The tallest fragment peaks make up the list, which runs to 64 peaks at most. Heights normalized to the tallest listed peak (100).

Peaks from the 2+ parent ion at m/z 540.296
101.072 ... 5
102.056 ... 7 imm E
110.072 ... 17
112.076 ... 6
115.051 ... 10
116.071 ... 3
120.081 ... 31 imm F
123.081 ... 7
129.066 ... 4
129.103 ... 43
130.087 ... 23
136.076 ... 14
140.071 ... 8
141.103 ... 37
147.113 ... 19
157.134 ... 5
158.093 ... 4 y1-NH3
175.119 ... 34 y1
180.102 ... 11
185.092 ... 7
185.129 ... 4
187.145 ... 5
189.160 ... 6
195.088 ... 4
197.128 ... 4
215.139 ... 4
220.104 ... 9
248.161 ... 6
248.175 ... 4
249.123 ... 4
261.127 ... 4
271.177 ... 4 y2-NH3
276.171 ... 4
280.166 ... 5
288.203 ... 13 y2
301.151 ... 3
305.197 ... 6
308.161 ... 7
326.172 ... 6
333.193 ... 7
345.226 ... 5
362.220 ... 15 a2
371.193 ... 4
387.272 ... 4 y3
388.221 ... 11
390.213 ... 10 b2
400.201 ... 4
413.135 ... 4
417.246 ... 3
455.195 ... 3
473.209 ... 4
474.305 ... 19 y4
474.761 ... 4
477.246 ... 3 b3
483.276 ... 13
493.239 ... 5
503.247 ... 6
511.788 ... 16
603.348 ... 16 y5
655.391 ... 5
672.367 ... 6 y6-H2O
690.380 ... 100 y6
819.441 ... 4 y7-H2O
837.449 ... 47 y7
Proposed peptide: K[+114.0429]FSESVLR, secure, 99%
Share of listed intensity explained: 44% | Cleavages seen: 7 of 7 | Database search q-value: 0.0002 | Protein: Chromobox protein homolog 6 (CBX6, O95503) | Position in protein: 214-221 | Organism: Homo sapiens | Observed mass: 1078.577 Da | Stretches of unproven order: none

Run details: The biological source of the sample is Homo sapiens. Sample details: strain: U2OS; material: cells; treatment: MG132 (proteasome inhibitor); dose: 10 µM; time: 4 h; medium: DMEM with 10% fetal bovine serum; extract: diGly (K-ε-GG) antibody enrichment; fraction: pool P1. Digest: trypsin. The measurements used Q Exactive as the mass spectrometer and HCD for fragmentation.